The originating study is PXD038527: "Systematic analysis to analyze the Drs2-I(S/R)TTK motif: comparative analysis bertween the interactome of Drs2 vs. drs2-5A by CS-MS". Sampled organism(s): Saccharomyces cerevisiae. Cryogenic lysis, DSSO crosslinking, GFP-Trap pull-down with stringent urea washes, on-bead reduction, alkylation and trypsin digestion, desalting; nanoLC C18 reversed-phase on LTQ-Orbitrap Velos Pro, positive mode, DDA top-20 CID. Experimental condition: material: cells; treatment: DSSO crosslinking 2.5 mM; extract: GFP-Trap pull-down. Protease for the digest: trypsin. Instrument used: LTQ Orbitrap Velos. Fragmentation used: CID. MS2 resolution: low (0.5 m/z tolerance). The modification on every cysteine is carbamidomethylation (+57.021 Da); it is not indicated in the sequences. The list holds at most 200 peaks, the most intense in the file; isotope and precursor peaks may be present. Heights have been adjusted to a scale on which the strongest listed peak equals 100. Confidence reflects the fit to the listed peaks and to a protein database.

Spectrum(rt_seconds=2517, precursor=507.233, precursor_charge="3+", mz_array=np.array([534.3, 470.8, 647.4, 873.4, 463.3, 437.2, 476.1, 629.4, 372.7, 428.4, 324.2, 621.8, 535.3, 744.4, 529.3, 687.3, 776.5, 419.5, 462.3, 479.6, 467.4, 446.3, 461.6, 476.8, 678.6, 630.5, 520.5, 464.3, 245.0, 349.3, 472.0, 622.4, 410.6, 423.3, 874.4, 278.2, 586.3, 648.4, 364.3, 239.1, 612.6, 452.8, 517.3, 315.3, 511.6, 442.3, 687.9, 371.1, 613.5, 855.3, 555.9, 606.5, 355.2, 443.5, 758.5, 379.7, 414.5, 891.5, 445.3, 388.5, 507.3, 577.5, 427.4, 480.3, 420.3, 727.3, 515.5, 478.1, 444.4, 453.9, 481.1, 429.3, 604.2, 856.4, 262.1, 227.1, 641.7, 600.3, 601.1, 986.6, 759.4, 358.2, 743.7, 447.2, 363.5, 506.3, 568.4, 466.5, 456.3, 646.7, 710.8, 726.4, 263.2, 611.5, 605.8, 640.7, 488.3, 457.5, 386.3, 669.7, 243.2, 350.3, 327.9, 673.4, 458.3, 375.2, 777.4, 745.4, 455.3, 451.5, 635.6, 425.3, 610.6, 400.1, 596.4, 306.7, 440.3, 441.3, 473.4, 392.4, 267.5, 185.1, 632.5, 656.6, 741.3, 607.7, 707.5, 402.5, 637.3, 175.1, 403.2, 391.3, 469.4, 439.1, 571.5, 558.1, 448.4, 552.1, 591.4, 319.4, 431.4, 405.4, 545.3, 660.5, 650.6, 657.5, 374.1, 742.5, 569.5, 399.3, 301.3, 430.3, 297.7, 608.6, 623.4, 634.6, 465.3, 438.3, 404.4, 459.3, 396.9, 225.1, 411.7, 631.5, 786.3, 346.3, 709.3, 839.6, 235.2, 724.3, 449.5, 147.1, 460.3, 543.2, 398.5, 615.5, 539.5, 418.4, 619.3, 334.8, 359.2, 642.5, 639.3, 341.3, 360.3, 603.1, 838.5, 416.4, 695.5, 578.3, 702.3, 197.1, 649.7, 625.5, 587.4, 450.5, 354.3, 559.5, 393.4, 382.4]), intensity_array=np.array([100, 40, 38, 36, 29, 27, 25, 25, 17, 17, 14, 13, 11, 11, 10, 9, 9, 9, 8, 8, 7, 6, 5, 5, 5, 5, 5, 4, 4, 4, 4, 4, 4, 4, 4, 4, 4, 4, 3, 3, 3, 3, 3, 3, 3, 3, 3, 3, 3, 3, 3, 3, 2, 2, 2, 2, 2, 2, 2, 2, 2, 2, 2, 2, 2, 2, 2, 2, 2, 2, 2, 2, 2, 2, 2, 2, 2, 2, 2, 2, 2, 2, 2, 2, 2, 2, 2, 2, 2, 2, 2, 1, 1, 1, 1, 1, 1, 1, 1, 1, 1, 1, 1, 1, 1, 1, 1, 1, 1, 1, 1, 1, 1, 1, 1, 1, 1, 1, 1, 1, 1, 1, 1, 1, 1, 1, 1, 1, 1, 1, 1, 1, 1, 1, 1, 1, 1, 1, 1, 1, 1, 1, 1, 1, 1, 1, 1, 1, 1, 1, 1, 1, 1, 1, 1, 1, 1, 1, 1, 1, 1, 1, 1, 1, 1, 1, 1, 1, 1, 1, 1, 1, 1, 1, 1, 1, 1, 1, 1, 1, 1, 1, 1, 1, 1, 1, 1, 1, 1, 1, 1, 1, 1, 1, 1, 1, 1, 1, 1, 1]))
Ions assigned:
  278.2 y2+
  349.3 y3+
  463.3 y4+
  534.3 y5+
  647.4 y6+
  324.2 y6++
  776.5 y7+
  891.5 y8+
  239.1 b2+
  629.4 b5+
  744.4 b6+
  372.7 b6++
  873.4 b7+
  529.3 b9++
  586.3 b10++
  621.8 b11++
  687.3 b12++
  445.3 y4-H2O+
  517.3 y5-NH3+
  855.3 b7-H2O+
  428.4 b7-H2O++
  437.2 b7++ or y8-H2O++
  350.3 y3+ iso1
  464.3 y4+ iso1
  535.3 y5+ iso1
  630.5 b5+ iso1
  648.4 y6+ iso1
  745.4 b6+ iso1
  777.4 y7+ iso1
  856.4 b7-H2O+ iso1
  874.4 b7+ iso1
Best hit: THFNEDELANAMK (near certain)
PTMs: none; Elemental formula: C64H98N18O23S; Monoisotopic mass: 1518.6773 Da; Protein: Rho-GTPase-activating protein RGD2 (RGD2, P43556); Residues: 160-172; Taxon: Saccharomyces cerevisiae; Stretches of unproven order: T1-H2, F3-E5